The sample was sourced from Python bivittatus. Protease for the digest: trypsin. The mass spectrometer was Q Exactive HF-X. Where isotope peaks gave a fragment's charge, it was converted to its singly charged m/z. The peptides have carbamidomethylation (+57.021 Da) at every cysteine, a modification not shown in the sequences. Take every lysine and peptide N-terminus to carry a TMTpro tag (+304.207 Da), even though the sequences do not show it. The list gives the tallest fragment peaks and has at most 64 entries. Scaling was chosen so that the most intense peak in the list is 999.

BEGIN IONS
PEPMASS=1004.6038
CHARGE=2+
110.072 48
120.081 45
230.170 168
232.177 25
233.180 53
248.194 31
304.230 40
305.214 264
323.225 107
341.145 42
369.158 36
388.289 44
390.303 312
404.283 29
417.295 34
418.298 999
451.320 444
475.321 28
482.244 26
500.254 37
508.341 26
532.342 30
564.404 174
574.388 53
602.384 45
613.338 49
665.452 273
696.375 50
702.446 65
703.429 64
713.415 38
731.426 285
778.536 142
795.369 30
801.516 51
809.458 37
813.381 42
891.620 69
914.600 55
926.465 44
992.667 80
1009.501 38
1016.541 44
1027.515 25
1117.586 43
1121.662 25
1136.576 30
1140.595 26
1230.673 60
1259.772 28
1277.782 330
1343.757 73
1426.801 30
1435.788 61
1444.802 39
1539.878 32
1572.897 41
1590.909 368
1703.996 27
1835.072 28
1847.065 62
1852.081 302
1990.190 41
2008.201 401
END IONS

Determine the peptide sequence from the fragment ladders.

The 2+ precursor at m/z 1004.6038 corresponds to a neutral mass of 2007.193 Da.

Stepping through the y ions from the C-terminus, beginning from water plus a proton (19.018):
y1 451.320: +432.302 = K(+304.21)
y2 564.404: +113.084 = L/I
y3 665.452: +101.048 = T
y4 778.536: +113.084 = L/I
y5 891.620: +113.084 = L/I
y6 992.667: +101.047 = T
y(n) 1277.782: +285.115 = an unassigned stretch
y(n) 1590.909: +313.127 = an unassigned stretch
The gap from the last y ion to the whole peptide (MH+) is 417.29, which corresponds to L/I with the terminal +304.21

The b-ion series, read from the N-terminus, with a start of 1.007 (one proton):
b1 418.298: +417.291 = L/I with the terminal +304.21
b3 602.384: +184.086 = maybe P + S; order not shown
b4 731.426: +129.042 = E
b(n) 1016.541: +285.115 = an unassigned stretch
b(n) 1117.586: +101.045 = T
b(n) 1230.673: +113.087 = L/I
b(n) 1343.757: +113.084 = L/I
b(n) 1444.802: +101.045 = T
The whole peptide (MH+ - H2O) lies 545.39 above the last b ion, matching maybe K(+304.21) + L/I; order not shown

These singly charged ions give only part of the sequence: L[184.086]E[285.115]TLLTLK. L stands for leucine or isoleucine, which have the same mass.

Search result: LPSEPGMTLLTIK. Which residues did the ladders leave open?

Gap 184.086 -> PS (184.085)
Gap 285.115 -> PGM (285.115)
The whole peptide comes to 2007.194 Da, against 2007.193 measured.

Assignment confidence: 99%
Fragment annotation: 305.214 whole tag, 390.303 a1, 418.298 b1, 451.320 y1, 500.254 internal-PGMTL, 564.404 y2, 574.388 a3, 602.384 b3, 613.338 internal-PGMTLL, 665.452 y3, 703.429 a4, 713.415 b4-18, 731.426 b4, 778.536 y4, 891.620 y5, 992.667 y6, 1016.541 b7, 1117.586 b8, 1230.673 b9, 1259.772 y9-18, 1277.782 y9, 1343.757 b10, 1426.801 b11-18, 1444.802 b11, 1539.878 b12-18, 1572.897 y12-18, 1590.909 y12, 2008.201 parent